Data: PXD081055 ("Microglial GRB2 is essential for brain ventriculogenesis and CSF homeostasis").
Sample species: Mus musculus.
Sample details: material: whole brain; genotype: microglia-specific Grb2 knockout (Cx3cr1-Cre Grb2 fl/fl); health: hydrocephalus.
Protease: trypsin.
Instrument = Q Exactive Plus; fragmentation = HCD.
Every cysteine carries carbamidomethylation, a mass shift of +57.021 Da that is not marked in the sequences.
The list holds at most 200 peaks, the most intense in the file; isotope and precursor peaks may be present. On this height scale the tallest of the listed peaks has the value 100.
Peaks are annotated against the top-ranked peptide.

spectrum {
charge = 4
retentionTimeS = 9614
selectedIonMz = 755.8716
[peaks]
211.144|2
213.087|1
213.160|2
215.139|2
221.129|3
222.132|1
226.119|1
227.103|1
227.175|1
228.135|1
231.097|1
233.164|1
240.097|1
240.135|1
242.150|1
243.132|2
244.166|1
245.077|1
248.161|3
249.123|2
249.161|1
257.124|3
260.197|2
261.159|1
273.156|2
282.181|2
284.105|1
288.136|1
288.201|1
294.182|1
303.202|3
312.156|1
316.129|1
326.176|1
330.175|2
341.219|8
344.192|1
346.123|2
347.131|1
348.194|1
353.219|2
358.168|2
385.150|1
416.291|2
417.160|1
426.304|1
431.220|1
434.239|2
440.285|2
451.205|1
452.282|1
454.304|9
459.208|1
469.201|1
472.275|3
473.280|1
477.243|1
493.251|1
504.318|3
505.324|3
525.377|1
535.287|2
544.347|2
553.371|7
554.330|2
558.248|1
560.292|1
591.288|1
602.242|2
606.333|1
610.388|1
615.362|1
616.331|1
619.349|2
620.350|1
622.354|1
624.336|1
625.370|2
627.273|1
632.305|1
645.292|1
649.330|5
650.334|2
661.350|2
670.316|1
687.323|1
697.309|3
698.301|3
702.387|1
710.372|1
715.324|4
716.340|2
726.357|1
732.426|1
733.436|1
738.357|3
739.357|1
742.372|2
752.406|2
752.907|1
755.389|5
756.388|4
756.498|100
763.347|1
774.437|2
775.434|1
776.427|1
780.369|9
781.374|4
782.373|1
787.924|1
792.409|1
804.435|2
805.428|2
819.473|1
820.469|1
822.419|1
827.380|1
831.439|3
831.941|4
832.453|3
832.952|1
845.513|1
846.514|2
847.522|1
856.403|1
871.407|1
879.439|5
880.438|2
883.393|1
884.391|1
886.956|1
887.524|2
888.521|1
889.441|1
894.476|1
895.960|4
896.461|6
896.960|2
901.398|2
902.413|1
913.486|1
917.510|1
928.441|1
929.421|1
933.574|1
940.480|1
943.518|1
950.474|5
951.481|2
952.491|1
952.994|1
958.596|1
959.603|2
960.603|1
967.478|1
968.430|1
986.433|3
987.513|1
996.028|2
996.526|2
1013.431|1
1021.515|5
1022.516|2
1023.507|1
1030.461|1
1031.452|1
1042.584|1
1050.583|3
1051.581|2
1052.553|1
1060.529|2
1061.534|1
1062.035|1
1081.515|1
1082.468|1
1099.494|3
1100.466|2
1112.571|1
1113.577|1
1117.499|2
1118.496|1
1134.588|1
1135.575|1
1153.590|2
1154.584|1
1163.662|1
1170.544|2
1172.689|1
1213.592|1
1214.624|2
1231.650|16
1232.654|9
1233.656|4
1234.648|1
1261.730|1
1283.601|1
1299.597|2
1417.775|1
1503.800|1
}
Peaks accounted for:
internal PI: 211.14
internal TE-H2O: 213.09
internal LE-CO: 215.14
internal TE: 231.10
b3-NH3: 240.10
internal AAV: 242.15
internal LE: 243.13
internal ED: 245.08
y2: 248.16
b3: 257.12
internal SGK: 273.16
internal PIA: 282.18
internal TW: 288.14
internal WE: 316.13
a4: 330.18
internal ASGK: 344.19
internal TED: 346.12
internal PIAA: 353.22
b4: 358.17
internal ATED: 417.16
y7-H2O^2+: 431.22
y3: 434.24
internal TEDL: 459.21
b5-H2O: 469.20
y4: 535.29
b6: 602.24
y11^2+: 616.33
y5-NH3: 632.31
y5: 649.33
y5 isotope: 650.33
b7-H2O: 697.31
b7-NH3: 698.30
b7: 715.32
y14^2+: 752.41
y14^2+ isotope: 752.91
y6-NH3: 763.35
y6: 780.37
y6 isotope: 781.37
y6 2nd isotope: 782.37
y15^2+: 787.92
y16^2+: 831.44
y16^2+ isotope: 831.94
y7: 879.44
y7 isotope: 880.44
b8-H2O: 883.39
b8-H2O isotope: 884.39
y17-H2O^2+: 886.96
y17^2+: 895.96
y17^2+ isotope: 896.46
y17^2+ 2nd isotope: 896.96
b8: 901.40
y8: 950.47
y8 isotope: 951.48
y8 2nd isotope: 952.49
y19-NH3^2+: 987.51
y19^2+: 996.03
y19^2+ isotope: 996.53
b9-NH3: 1013.43
y9: 1021.52
y9 isotope: 1022.52
b9: 1030.46
y20^2+: 1060.53
b10-NH3: 1100.47
y10: 1134.59
y21^2+: 1153.59
y11-NH3: 1214.62
y11: 1231.65
y11 isotope: 1232.65
y11 2nd isotope: 1233.66
y14: 1503.80
Best match: NAATEDLWESLESASGKPIAAVMNTWTK (0.99)
Chemical formula: C132H206N34O45S; Precursor error: -0.8 ppm; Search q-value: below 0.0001; Source protein: Puromycin-sensitive aminopeptidase (Npepps, Q11011); Stretches of unproven order: N1-A3, E5-D6, S10-L11, S15-K17, T27-K28
Probable second peptide in the scan: LSFLYLITGNLEK, charge 2, m/z 755.93; its peaks: b3 348.19, b5 624.34, y6 661.35, y7 774.44, y8 887.52, y9 1050.58, y10 1163.66